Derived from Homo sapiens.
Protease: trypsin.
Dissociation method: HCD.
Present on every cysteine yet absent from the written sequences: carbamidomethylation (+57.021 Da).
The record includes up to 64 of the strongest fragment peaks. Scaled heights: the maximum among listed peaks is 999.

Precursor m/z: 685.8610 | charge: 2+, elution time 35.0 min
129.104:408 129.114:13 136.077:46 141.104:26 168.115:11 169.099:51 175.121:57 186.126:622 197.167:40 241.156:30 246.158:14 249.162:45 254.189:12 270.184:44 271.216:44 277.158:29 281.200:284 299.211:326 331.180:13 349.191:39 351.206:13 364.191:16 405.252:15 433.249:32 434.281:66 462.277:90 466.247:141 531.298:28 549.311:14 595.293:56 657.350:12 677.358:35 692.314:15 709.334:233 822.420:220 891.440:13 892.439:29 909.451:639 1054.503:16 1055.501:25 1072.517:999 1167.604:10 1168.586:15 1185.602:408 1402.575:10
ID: GKIYSLNEGYAR
How sure: 0.99
Mods: none | Elemental formula: C61H95N17O19 | Calculated mass: 1369.6990 Da | Bonds covered: 10 of 11 | Source protein: Fructose-1,6-bisphosphatase 1 (FBP1, P09467) | Location: 207-218 | Protein's organism: Homo sapiens | Measured neutral mass: 1369.707 Da | Order taken from the database: G9-Y10
Peak labels: y9 at 1072.517 | y8 at 909.451 | b2 at 186.126 | y10 at 1185.602 | b3 at 299.211 | b3-18 at 281.200 | y6 at 709.334 | y7 at 822.420 | y4 at 466.247 | b4 at 462.277 | a4 at 434.281 | y1 at 175.121 | y5 at 595.293 | b2-17 at 169.099 | imm(Y) at 136.077 | internal IY-28 at 249.162 | a3 at 271.216 | p-17^2 at 677.358 | internal IY at 277.158 | b5-18 at 531.298 | internal IYS at 364.191 | y9-18 at 1054.503 | y10-17 at 1168.586 | y6-17 at 692.314 | internal KIY at 405.252 | b5 at 549.311 | y2 at 246.158 | imm(R) at 129.114 | y8-18 at 891.440 | y11^2 at 657.350 | b2-18 at 168.115